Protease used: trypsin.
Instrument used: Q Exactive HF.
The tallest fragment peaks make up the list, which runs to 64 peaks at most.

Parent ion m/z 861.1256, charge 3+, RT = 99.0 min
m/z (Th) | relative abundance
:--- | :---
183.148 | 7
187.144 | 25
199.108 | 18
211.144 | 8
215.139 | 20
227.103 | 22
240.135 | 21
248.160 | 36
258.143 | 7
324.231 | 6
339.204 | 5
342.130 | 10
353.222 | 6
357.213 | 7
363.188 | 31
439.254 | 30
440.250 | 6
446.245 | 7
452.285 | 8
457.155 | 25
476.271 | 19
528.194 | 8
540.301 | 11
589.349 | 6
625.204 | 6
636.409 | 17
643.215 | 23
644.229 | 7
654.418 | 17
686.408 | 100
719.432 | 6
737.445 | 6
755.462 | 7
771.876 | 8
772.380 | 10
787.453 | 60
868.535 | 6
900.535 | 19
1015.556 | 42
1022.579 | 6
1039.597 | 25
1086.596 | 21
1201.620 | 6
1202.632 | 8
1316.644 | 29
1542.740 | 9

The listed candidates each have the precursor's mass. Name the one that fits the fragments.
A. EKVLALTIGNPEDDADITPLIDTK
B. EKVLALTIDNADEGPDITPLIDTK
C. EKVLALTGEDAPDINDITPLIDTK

Candidate A. b and y ions matched in the spectrum: 19 for A, 13 for B and 12 for C.

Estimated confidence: 0.99
Interpreted peaks: 686.408 -> y6 | 787.453 -> y7 | 1015.556 -> y9 | 248.160 -> y2 | 363.188 -> y3 | 439.254 -> int. PLID | 1316.644 -> y12 | 457.155 -> int. PEDD | 1039.597 -> b10 | 187.144 -> int. LT-CO | 643.215 -> int. PEDDAD | 227.103 -> int. PE | 240.135 -> b2-H2O | 1086.596 -> y10 | 215.139 -> int. LT | 900.535 -> y8 | 476.271 -> y4 | 199.108 -> int. TP | 654.418 -> b6 | 636.409 -> b6-H2O | 540.301 -> int. PLIDT | 772.380 -> y14++ iso1 | 342.130 -> int. PED | 1542.740 -> y14 | 771.876 -> y14++ | 1202.632 -> y11 iso1 | 452.285 -> b4-H2O | 211.144 -> int. PL | 528.194 -> int. PEDDA | 357.213 -> b3 | 755.462 -> b7 | 258.143 -> b2 | 183.148 -> int. PL-CO | 1201.620 -> y11 | 1022.579 -> b10-NH3 | 589.349 -> y5 | 868.535 -> b8 | 737.445 -> b7-H2O | 339.204 -> b3-H2O